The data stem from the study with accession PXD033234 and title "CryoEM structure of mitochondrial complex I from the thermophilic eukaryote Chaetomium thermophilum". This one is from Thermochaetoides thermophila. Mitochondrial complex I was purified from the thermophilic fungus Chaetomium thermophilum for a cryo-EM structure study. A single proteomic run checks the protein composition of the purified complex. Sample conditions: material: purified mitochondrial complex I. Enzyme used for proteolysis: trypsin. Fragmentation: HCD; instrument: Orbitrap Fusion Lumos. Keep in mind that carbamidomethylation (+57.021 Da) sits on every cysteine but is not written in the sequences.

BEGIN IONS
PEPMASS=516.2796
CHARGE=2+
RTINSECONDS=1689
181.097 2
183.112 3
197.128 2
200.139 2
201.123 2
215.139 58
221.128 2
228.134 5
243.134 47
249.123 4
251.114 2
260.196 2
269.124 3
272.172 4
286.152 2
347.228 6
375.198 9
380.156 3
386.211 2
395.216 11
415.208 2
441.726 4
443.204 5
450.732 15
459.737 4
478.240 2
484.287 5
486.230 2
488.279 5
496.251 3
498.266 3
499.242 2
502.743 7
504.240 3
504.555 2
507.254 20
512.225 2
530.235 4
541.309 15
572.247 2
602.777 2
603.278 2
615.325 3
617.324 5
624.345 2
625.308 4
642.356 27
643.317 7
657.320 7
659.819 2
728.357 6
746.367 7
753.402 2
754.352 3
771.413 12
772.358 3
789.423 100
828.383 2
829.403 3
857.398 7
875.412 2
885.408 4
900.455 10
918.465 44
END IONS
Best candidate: IEFTGHSLK
ID confidence: high
Elemental formula: C47H74N12O14
Calculated mass: 1030.5447 Da
Bonds covered: 7 of 8
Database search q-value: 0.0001
Taxon: Chaetomium thermophilum
Neutral mass: 1030.545 Da
Residues the ladder does not order: L8-K9
Annotation: 183.11 [int SL-18]; 201.12 [int SL]; 215.14 [a2]; 221.13 [int FT-28]; 243.13 [b2]; 249.12 [int FT]; 260.20 [y2]; 347.23 [y3]; 386.21 [y7-18^2+]; 395.22 [y7^2+]; 443.20 [int FTGH]; 450.73 [y8-18^2+]; 459.74 [y8^2+]; 484.29 [y4]; 541.31 [y5]; 624.35 [y6-18]; 642.36 [y6]; 754.35 [b7-18]; 771.41 [y7-18]; 772.36 [b7]; 789.42 [y7]; 900.46 [y8-18]; 918.47 [y8]